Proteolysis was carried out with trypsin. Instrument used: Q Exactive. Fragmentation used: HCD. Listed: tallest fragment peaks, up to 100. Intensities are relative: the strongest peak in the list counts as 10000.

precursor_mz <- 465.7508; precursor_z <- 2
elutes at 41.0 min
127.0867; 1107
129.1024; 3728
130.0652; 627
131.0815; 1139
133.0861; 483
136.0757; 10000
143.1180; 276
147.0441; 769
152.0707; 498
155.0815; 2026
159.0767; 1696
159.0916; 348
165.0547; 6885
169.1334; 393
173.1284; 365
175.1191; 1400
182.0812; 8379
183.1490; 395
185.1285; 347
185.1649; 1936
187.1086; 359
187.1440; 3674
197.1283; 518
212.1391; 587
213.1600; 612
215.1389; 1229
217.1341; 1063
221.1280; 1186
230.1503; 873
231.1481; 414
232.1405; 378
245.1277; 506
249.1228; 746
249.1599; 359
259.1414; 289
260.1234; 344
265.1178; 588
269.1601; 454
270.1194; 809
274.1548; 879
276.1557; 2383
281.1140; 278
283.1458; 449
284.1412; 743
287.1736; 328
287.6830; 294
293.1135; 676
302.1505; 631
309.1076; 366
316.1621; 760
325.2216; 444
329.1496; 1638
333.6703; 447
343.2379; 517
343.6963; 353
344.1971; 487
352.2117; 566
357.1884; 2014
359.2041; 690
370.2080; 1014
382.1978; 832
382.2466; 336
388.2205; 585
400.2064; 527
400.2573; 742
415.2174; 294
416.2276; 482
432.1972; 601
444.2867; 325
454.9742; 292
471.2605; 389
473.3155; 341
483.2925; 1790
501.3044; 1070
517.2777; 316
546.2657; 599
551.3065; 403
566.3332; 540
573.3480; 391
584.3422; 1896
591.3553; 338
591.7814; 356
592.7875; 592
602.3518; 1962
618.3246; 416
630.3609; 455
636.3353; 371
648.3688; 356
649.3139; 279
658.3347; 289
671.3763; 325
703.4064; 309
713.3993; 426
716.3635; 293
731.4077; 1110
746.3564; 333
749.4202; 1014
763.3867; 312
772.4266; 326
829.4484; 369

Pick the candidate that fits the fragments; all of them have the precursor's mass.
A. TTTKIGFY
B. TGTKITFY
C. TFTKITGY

B, TGTKITFY. Matched ions (b and y): 5 for A, 11 for B and 5 for C.

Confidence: high
Ion assignments: 182.0812 (y1 +Y); 329.1496 (y2 +F); 671.3763 (y5 +KIT); 772.4266 (y6 +T); 829.4484 (y7 +G); 159.0767 (b2 +TG); 260.1234 (b3 +T); 388.2205 (b4 +K); 501.3044 (b5 +I); 602.3518 (b6 +T); 749.4202 (b7 +F); 370.2080 (b4-18); 483.2925 (b5-18); 584.3422 (b6-18); 731.4077 (b7-18); 131.0815 (a2); 269.1601 (internal GTK-18); 287.1736 (internal GTK); 400.2573 (internal GTKI); 136.0757 (imm(Y))